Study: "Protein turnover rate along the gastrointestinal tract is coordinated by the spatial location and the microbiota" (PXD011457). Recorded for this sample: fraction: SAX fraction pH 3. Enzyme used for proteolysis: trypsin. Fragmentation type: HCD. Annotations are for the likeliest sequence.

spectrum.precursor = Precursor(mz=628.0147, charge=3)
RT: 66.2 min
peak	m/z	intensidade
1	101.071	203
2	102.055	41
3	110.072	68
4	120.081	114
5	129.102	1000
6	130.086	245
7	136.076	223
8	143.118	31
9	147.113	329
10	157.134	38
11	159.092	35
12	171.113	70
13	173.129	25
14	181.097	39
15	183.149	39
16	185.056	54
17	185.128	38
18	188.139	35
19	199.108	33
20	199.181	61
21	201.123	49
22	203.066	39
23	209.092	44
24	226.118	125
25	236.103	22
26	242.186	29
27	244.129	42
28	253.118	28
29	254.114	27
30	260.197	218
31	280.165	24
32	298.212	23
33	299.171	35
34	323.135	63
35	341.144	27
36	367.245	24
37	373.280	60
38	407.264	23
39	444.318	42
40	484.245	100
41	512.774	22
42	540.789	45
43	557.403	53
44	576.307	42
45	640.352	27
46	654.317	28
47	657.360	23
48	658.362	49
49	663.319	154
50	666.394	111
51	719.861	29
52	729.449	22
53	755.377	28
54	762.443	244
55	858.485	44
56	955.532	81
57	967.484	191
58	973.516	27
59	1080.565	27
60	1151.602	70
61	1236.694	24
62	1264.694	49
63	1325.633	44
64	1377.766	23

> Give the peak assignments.
147.113 is y1+ +K, 260.197 is y2+ +L, 373.280 is y3+ +L, 444.318 is y4+ +A, 557.403 is y5+ +I, 729.449 is y7+ +GD, 858.485 is y8+ +E, 973.516 is y9+ +D, 762.443 is y14++, 512.774 is b9++, 1325.633 is b12+ +EGD, 663.319 is b12++, 719.861 is b13++ +I, 755.377 is b14++ +A, 129.102 is y1-H2O+, 130.086 is y1-NH3+, 242.186 is y2-H2O+, 341.144 is b3-H2O+, 654.317 is b12-H2O++, 203.066 is a2+, 298.212 is IAL internal, 367.245 is PIR internal, 666.394 is PIRALD internal, 102.055 is immonium E

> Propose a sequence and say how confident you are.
{"DDKPIRALDEGDIALLK": "high, 99%"}

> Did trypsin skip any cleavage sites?
The count is 1, after R6.

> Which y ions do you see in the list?
y1, y2, y3, y4, y5, y7, y8, y9 and y14.